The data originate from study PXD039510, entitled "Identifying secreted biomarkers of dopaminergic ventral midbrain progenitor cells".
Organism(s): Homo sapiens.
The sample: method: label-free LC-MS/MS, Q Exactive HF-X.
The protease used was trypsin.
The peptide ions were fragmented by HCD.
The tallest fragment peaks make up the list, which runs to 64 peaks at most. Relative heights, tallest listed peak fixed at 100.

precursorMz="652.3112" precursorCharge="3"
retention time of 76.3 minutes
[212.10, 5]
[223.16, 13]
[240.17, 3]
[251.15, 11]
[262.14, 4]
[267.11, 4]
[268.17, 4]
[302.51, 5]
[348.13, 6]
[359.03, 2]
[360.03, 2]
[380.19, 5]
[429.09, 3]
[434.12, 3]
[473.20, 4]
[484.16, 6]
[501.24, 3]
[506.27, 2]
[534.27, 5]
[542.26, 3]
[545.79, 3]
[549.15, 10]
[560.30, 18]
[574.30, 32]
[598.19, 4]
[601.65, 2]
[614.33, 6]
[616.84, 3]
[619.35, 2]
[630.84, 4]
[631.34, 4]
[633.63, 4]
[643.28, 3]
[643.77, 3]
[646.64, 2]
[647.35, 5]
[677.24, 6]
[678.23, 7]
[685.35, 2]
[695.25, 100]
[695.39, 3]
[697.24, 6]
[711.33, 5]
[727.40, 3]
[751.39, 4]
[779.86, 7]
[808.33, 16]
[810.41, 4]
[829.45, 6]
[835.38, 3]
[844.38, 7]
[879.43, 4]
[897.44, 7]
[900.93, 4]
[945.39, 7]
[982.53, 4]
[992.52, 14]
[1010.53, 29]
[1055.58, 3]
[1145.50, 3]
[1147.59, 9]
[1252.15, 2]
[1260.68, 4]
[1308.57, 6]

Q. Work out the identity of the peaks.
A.
y2 +DK 262.14
y3 +C(+119.00) 484.16
y4 +N 598.19
y5 +P 695.25
y5²⁺ 348.13
y6 +I 808.33
y7 +H 945.39
y7²⁺ 473.20
y9 +SL 1145.50
y10 +Y 1308.57
y11²⁺ +L 711.33
y12²⁺ +H 779.86
y13²⁺ +E 844.38
y14²⁺ +L 900.93
b3 +GPL 268.17
b5 +EH 534.27
b6 +L 647.35
b7 +Y 810.41
b8 +S 897.44
b9 +L 1010.53
b10 +H 1147.59
b10²⁺ 574.30
b11 +I 1260.68
b11²⁺ 630.84
y5-H2O 677.24
y5-NH3 678.23
y13-H2O²⁺ 835.38
b8-H2O 879.43
b9-H2O 992.52
a3 240.17
a5 506.27
a9 982.53
p-NH3³⁺ 646.64
internal-PN 212.10
internal-HL-CO 223.16
internal-HL 251.15
internal-EH 267.11
internal-LEH 380.19
internal-PNC(+119.00) 434.12
internal-HLYS 501.24
internal-PNC(+119.00)D 549.15
b11²⁺ iso1 631.34

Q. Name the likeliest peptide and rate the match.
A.
* GPLEHLYSLHIPNC(+119.00)DK (prob. 0.90)

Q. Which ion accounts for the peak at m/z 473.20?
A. The peak at m/z 473.20 belongs to y7²⁺, i.e. the last 7 residues (HIPNCDK), charge 2+.